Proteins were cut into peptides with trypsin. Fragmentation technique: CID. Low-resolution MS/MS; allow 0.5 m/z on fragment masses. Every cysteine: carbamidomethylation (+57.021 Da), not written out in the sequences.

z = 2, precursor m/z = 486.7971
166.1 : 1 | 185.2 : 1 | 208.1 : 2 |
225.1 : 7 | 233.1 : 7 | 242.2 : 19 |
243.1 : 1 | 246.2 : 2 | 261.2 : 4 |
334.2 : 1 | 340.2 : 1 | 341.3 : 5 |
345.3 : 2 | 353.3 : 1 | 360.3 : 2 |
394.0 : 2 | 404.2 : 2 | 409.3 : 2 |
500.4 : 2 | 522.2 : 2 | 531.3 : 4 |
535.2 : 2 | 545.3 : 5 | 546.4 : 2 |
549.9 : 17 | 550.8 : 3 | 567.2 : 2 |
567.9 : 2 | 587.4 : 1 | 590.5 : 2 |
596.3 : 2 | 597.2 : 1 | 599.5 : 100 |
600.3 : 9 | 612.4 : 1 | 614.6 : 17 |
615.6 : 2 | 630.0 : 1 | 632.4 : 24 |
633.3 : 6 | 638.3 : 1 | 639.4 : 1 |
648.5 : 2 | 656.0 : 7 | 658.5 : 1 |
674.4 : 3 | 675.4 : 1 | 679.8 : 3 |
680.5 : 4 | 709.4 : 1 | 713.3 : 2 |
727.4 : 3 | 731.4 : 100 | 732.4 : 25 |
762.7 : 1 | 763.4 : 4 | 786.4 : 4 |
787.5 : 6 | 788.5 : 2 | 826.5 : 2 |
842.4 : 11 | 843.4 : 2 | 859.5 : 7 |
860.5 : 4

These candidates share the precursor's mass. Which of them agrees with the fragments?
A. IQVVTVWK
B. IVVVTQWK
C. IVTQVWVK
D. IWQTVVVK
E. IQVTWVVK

E, namely IQVTWVVK.

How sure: firm
Identified fragments: 225.1 [b2-NH3], 242.2 [b2], 341.3 [b3], 345.3 [y3], 531.3 [y4], 632.4 [y5], 633.3 [y5+i], 727.4 [b6], 731.4 [y6], 732.4 [y6+i], 842.4 [y7-NH3], 843.4 [y7-NH3+i], 859.5 [y7], 860.5 [y7+i]